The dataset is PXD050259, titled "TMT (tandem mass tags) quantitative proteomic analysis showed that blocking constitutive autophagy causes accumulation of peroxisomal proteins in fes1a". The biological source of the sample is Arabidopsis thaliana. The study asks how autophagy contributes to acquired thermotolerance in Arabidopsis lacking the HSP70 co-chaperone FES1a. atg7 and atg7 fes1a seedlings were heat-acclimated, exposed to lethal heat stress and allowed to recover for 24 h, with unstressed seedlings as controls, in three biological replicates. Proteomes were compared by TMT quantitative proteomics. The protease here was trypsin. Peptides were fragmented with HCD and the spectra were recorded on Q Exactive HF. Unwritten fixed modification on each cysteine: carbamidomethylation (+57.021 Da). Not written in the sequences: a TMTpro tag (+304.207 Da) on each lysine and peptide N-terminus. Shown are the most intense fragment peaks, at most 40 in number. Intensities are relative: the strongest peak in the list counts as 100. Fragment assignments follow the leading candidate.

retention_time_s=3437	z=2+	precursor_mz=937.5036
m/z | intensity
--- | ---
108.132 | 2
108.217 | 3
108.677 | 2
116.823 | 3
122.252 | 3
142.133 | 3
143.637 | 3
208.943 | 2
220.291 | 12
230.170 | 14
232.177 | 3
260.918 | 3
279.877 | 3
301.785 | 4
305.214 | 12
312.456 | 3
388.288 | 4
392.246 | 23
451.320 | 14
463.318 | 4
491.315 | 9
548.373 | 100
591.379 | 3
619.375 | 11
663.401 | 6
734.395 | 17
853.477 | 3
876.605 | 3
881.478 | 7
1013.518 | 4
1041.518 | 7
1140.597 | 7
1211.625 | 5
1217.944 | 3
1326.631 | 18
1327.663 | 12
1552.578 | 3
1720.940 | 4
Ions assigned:
451.320 → y_1
548.373 → y_2
663.401 → y_3
1140.597 → y_7
392.246 → b_1
491.315 → b_2
619.375 → b_3
734.395 → b_4
881.478 → b_5
1326.631 → b_9
463.318 → a_2
591.379 → a_3
853.477 → a_5
305.214 → intact tag
ID: SVQDFCVADPK [very high, 99%]
Modified residues: only the fixed ones
Formula: C70[13C]14H134N16[15N]4O25S
Mass error: +1.4 ppm
Share of listed intensity explained: 69%
Cleavages seen: 8 of 10
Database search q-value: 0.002
Order not fixed by the main ion series: C6-A8